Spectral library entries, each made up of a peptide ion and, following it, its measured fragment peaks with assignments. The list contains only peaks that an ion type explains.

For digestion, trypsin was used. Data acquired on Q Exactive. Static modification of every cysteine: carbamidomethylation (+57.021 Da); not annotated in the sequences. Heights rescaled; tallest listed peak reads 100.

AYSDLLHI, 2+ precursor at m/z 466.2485
86.0972 24 Imm-L/I
110.0714 34 Imm-H
136.0758 100 Imm-Y
207.1127 70 a2
235.1079 8 b2
251.1028 2 int. YS
251.1504 13 y2-H2O
269.1609 55 y2
316.1501 13 int. SDL
364.2344 4 y3-H2O
382.2445 8 y3
429.2361 1 int. SDLL
479.2618 2 int. DLLH
495.3297 2 y4
610.3563 3 y5
679.3797 2 y6-H2O
697.3882 17 y6
860.4472 1 y7
Confidence in the match: firm, 99%

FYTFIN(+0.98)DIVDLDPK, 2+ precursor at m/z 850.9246
120.0793 69 Imm-F
129.1022 32 y1-H2O
136.0760 61 Imm-Y
147.1129 13 y1
226.1551 8 y2-H2O
244.1657 100 y2
283.1440 69 a2
326.1703 4 int. LDP
328.1872 4 int. DIV
344.1447 34 int. IN(+0.98)D
359.1928 6 y3
362.2078 7 int. TFI
394.1765 69 b3-H2O
412.1873 27 b3
443.2138 38 int. N(+0.98)DIV
472.2769 13 y4
587.3042 15 y5
686.3695 7 y6
799.4576 7 y7
914.4868 17 y8
1029.5100 87 y9
1142.5930 32 y10
1289.6625 13 y11
Confidence in the match: good, 95%